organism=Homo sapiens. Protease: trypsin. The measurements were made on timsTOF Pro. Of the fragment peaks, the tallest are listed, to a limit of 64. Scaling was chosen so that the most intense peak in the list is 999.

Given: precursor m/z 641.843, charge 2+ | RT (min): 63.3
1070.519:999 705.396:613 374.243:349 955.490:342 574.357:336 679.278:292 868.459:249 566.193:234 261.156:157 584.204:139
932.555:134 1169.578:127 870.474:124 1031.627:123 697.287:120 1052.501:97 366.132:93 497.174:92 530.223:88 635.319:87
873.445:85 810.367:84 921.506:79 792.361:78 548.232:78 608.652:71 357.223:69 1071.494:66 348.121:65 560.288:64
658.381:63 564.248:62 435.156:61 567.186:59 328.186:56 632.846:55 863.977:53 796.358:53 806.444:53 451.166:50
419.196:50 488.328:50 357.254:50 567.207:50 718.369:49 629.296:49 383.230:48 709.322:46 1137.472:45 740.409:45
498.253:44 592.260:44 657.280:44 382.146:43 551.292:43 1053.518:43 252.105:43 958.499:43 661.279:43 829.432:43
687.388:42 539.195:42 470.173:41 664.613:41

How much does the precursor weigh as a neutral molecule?
Using (m/z − 1.00728) × 2, the mass is 1281.671 Da.

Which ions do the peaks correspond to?
261.156: y2 +NK, 374.243: y3 +I, 574.357: y5 +SI, 705.396: y6 +M, 868.459: y7 +Y, 955.490: y8 +S, 1070.519: y9 +D, 1169.578: y10 +V, 328.186: b3 +LVD, 709.322: b6 +SYM, 796.358: b7 +S, 687.388: y6-H2O, 1052.501: y9-H2O, 348.121: internal DSY-H2O, 366.132: internal DSY, 382.146: internal SYM, 497.174: internal DSYM

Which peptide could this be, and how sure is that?
  LVDSYMSIINK: very high, 99%

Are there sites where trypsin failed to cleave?
None were missed.

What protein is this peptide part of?
Dynamin-3 (DNM3, Q9UQ16), residues 665 to 675.

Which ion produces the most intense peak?
The ion y9 accounts for m/z 1070.519: the last 9 residues (DSYMSIINK), charge 1+.